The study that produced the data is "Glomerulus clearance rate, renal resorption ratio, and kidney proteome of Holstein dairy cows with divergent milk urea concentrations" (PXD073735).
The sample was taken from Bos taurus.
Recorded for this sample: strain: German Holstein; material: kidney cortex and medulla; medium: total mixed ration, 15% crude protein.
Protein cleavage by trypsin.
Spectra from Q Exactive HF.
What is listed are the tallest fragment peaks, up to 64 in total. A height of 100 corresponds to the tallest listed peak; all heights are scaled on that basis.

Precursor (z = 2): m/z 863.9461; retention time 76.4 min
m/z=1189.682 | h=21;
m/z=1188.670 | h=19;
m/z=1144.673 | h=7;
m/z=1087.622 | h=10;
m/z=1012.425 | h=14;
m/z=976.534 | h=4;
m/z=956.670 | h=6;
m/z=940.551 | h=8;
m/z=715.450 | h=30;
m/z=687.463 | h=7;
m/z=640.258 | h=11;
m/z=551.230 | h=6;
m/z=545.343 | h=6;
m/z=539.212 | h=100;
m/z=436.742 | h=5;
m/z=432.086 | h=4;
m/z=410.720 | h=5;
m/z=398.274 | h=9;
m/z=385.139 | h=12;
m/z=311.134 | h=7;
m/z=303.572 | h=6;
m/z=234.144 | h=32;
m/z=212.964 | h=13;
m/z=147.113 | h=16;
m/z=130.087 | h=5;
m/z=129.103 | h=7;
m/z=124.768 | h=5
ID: KGVLFGLPGAFTPGC(triox)SK (prob. 90%)
Mods: trioxidation on C15
Molecular formula: C78H123N19O23S
Calculated mass: 1725.8760 Da
Share of listed intensity explained: 80%
From protein: Peroxiredoxin-5, mitochondrial (PRDX5, Q9BGI1)
Location: 91-107
Taxon: Bos taurus
Stretches of unproven order: K1-L4, G6-L7, P8-A10, P13-G14
Peak annotations: 129.103 is y1-H2O; 130.087 is y1-NH3; 147.113 is y1; 234.144 is y2; 385.139 is y3; 398.274 is b4; 539.212 is y5; 545.343 is b5; 640.258 is y6; 715.450 is b7; 940.551 is b10; 1012.425 is y10; 1087.622 is b11; 1188.670 is b12; 1189.682 is b12 13C